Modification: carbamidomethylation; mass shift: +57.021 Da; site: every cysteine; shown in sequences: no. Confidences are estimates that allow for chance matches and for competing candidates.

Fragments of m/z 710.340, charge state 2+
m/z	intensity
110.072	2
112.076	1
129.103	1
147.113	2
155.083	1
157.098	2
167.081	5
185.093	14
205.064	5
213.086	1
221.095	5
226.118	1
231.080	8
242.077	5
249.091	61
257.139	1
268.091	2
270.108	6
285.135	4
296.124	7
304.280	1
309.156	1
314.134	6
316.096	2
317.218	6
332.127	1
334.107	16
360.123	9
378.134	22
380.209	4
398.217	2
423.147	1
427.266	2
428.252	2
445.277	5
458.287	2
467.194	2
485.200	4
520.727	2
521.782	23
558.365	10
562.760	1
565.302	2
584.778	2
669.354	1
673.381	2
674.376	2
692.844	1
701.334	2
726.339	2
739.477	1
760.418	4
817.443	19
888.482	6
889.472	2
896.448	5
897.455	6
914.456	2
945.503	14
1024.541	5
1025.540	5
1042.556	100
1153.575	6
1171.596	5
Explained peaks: {"147.113": "y1+", "317.218": "y3+", "445.277": "y4+", "558.365": "y5+", "673.381": "y6+", "760.418": "y7+", "817.443": "y8+", "888.482": "y9+", "945.503": "y10+", "1042.556": "y11+", "521.782": "y11++", "1171.596": "y12+", "249.091": "b2+", "378.134": "b3+", "129.103": "y1-H2O+", "427.266": "y4-H2O+", "428.252": "y4-NH3+", "1024.541": "y11-H2O+", "1025.540": "y11-NH3+", "1153.575": "y12-H2O+", "185.093": "b2-CH4SO+", "231.080": "b2-H2O+", "314.134": "b3-CH4SO+", "360.123": "b3-H2O+", "221.095": "a2+", "701.334": "p-H2O++", "155.083": "int. PG", "226.118": "int. PGA", "485.200": "int. PGAGSD"}
Proposed peptide: M(ox)TEPGAGSDLQGIK - confident, 99%
Elemental formula: C58H98N16O23S | Precursor neutral mass: 1418.665 Da

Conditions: Sample: Homo sapiens. The method of fragmentation was HCD.